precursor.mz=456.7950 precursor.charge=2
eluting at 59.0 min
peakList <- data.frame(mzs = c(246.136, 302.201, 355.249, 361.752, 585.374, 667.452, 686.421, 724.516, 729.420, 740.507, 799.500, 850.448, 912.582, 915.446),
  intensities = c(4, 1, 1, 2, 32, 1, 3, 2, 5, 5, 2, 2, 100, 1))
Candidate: LLTEKPIV [45%]; alternatively LLQRRQV [40%]; alternatively LLELVVLN [5%]
The fragments do not clearly separate these candidates.
Observed mass: 911.575 Da
Assignments, assuming the first: b5 (585.374), y6 (686.421), y7 (799.500), parent (912.582)

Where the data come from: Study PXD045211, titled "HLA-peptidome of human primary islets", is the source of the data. Sample origin: Homo sapiens. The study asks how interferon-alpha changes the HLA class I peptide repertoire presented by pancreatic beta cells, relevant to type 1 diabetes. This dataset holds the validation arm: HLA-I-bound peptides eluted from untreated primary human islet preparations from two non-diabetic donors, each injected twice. Recorded for this sample: material: pancreatic islets; clinical group: non-diabetic donor; treatment: none (untreated); extract: HLA class I-bound peptides (W6/32 immunoprecipitation). Enzyme: none (no digestion step). Data were collected on timsTOF SCP.